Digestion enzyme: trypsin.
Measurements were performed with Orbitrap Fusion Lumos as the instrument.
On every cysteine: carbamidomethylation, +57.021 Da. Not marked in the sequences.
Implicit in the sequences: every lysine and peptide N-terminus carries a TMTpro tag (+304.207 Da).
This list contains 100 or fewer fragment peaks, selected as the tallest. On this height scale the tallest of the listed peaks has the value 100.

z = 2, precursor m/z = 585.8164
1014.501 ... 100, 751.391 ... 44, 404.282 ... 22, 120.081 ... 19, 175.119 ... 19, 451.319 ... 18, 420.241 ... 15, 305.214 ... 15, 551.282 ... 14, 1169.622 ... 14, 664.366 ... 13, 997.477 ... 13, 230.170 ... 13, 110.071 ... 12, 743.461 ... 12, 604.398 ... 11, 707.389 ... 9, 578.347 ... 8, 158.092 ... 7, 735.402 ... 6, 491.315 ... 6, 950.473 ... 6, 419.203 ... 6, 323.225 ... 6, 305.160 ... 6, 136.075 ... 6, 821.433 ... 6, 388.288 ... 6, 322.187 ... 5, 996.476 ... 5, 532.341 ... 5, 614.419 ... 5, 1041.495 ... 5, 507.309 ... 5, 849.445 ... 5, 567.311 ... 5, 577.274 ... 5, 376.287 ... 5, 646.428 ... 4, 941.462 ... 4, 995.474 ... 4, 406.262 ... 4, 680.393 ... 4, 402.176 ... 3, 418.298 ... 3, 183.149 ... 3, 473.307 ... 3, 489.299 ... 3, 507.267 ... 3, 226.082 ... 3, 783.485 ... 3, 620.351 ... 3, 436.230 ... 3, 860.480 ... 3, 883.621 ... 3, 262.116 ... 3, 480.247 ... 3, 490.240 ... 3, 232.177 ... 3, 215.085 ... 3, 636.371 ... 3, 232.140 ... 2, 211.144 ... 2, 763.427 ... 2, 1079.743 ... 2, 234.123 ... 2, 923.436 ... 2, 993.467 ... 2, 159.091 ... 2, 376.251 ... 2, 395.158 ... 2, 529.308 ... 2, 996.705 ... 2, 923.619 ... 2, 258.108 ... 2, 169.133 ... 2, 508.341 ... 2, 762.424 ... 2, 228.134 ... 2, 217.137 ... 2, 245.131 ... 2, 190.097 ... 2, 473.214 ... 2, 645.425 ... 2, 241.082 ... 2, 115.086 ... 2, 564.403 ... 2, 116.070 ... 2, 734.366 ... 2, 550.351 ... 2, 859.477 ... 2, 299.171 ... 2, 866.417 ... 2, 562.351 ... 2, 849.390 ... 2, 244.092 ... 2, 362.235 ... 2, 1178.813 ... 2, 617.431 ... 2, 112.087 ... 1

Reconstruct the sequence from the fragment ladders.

Taking the precursor at m/z 585.8164 with its charge of 2+, we get a neutral mass of 1169.618 Da.

Starting from water plus a proton (19.018), the y series reads from the C-terminus:
y1 175.119: +156.101 = R
y2 322.187: +147.068 = F
y3 436.230: +114.043 = N
y4 507.267: +71.037 = A
y5 620.351: +113.084 = L/I
y6 751.391: +131.040 = M
Last y ion to whole peptide (MH+): 419.23 = D with the terminal +304.21

Stepping through the b ions from the N-terminus, beginning from a proton (1.007):
b1 420.241: +419.234 = D with the terminal +304.21
b2 551.282: +131.041 = M
b3 664.366: +113.084 = L/I
b4 735.402: +71.036 = A
b5 849.445: +114.043 = N
MH+ - H2O - last b ion: 303.17 = a gap consistent with F + R

Matched to DMLANFR, 1169.619 Da calc. The masses do not tell L from I, so that choice is not read from the ladders.

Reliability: very strong, 99%
Ion assignments: 112.087 imm R-NH3; 120.081 imm F; 158.092 y1-NH3; 175.119 y1; 299.171 internal-LAN; 305.160 y2-NH3; 305.214 tag ion; 322.187 y2; 419.203 y3-NH3; 420.241 b1; 436.230 y3; 490.240 y4-NH3; 507.267 y4; 551.282 b2; 620.351 y5; 636.371 a3; 664.366 b3; 734.366 y6-NH3; 735.402 b4; 751.391 y6; 849.445 b5